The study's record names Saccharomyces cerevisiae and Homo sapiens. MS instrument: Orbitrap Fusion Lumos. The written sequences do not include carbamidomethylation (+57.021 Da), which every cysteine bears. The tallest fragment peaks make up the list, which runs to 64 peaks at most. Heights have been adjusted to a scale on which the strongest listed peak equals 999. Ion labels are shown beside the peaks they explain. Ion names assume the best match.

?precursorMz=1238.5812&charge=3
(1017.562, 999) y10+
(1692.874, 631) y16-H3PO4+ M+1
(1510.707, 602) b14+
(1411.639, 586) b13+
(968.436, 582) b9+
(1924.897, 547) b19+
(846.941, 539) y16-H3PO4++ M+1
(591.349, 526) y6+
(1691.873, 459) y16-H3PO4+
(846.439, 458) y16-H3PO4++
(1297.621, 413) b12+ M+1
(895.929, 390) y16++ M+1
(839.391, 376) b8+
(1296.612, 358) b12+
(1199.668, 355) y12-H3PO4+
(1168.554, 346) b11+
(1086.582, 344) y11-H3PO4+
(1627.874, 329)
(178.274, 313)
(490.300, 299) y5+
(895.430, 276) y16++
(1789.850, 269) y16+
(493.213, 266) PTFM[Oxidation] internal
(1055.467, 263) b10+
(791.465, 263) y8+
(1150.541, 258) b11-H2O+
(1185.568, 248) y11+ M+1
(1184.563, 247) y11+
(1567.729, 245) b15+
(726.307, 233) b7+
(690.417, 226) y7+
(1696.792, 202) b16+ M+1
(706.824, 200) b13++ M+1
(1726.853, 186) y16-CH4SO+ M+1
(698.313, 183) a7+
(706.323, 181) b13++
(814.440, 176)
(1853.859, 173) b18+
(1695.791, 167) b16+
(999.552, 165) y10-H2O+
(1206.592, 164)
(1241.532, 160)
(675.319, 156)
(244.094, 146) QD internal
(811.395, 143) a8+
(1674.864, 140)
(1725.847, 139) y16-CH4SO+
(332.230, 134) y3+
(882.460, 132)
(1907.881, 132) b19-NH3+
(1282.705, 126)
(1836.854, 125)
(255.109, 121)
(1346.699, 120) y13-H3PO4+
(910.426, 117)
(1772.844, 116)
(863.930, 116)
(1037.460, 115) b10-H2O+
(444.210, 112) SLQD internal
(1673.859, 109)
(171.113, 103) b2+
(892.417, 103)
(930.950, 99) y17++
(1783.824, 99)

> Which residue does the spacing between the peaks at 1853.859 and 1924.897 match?
The interval measures 71.038 and matches alanine (A), residue mass 71.037.

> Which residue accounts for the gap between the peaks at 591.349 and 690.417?
The difference is 99.068, which corresponds to valine (V), residue mass 99.068.

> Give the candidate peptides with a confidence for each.
GISEDSHLESLQDVGQSAAPTFM[Oxidation]IS[Phospho]PETVTGTGKK [0.99]

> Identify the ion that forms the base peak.
Ion: y10+. m/z: 1017.562. Corresponds to the last 10 residues (PETVTGTGKK), charge 1+.

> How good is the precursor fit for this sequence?
By calculation the m/z is 1238.5799, which means an error of +1.0 ppm.